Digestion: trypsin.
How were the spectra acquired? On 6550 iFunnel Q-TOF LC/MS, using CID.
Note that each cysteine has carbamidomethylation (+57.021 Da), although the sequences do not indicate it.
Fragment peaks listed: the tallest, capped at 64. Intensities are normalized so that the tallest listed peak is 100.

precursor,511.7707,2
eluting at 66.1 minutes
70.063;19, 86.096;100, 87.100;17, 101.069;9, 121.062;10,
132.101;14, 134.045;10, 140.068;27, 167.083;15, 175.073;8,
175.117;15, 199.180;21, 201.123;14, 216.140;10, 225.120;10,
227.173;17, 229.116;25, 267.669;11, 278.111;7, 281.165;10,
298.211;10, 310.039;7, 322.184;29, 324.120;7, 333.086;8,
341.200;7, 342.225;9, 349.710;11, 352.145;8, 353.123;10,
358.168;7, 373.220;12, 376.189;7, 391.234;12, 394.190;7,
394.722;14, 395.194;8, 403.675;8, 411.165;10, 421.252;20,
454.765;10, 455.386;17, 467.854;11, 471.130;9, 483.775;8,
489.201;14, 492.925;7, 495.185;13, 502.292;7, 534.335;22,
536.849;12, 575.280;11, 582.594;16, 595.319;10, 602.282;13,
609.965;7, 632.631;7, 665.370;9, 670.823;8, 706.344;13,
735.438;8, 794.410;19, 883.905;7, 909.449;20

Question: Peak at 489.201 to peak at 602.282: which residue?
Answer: Here the gap is 113.081, a match for leucine or isoleucine (L/I) with its residue mass of 113.084.

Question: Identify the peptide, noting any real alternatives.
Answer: {"LDEMIVFR": 0.99}

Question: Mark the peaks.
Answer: 86.096 (imm. L/I), 87.100 (imm. L/I isotope), 175.117 (y1), 201.123 (a2), 229.116 (b2), 267.669 (y4++), 322.184 (y2), 421.252 (y3), 489.201 (b4), 534.335 (y4), 602.282 (b5), 665.370 (y5), 794.410 (y6), 909.449 (y7)

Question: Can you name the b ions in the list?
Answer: b2, b4 and b5.

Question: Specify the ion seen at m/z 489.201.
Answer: The peak at m/z 489.201 is b4: the first 4 residues (LDEM), charge 1+.

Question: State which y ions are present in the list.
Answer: y1, y2, y3, y4, y5, y6 and y7.